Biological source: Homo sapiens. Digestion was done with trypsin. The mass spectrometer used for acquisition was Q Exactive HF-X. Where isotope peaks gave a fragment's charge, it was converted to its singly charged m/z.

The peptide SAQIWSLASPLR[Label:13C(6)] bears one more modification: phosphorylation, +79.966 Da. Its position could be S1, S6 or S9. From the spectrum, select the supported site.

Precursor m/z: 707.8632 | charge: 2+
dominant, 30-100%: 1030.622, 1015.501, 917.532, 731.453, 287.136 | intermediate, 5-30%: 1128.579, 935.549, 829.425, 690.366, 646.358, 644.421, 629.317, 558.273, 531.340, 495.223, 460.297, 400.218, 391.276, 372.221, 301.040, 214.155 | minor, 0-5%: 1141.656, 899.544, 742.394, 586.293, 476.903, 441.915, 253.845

So it is S9: SAQIWSLAS[Phospho]PLR[Label:13C(6)]. Evidence: y4 at 558.273, y5 at 629.317 and y6 at 742.394. Fits S9. Does not fit S6. The assignment to S9 agrees with b3 at 287.136, y7 at 829.425 and y8 at 1015.501, while the assignment to S1 does not.

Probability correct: 0.99
Fragment annotation: [(917.532, "y8-H3PO4"), (287.136, "b3"), (731.453, "y7-H3PO4"), (1015.501, "y8"), (1030.622, "y9-H3PO4"), (391.276, "y3"), (531.340, "y5-H3PO4"), (829.425, "y7"), (460.297, "y4-H3PO4"), (644.421, "y6-H3PO4"), (400.218, "b4"), (1128.579, "y9"), (629.317, "y5"), (558.273, "y4"), (372.221, "a4"), (586.293, "b5"), (742.394, "y6")]